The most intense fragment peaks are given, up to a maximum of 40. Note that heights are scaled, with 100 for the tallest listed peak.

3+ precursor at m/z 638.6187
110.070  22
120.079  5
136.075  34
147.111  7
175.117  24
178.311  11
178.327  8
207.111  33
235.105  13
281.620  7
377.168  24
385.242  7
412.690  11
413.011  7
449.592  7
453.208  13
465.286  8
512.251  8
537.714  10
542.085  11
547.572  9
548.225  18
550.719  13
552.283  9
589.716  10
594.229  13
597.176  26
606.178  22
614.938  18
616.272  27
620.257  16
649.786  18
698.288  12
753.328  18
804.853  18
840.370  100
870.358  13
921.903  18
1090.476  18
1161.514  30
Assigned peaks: 110.070 -> immonium H | 136.075 -> immonium Y | 175.117 -> y1 | 207.111 -> a2 | 235.105 -> b2 | 377.168 -> y5 2+ | 412.690 -> y6 2+ | 453.208 -> y3 | 614.938 -> y15 3+ | 616.272 -> y4 | 649.786 -> b12 2+ | 698.288 -> y11 2+ | 753.328 -> y5 | 804.853 -> y13 2+ | 840.370 -> y14 2+ | 870.358 -> b15 2+ | 921.903 -> y15 2+ | 1090.476 -> b10 | 1161.514 -> b11
Likeliest peptide: AYAGRPEESEAHYYDR [high, 99%]
Precursor mass error: +0.1 ppm
Share of listed intensity explained: 66%
Order not fixed by the main ion series: G4-R5, P6-E10, Y14-D15

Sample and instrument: Organisms in this study: Yarrowia lipolytica and Rhodotorula toruloides. Experimental condition: strain: IFO0880; material: cells; method: label-free data-dependent acquisition, Orbitrap Fusion Lumos. Proteolytic enzyme: trypsin. Ion dissociation was performed by HCD.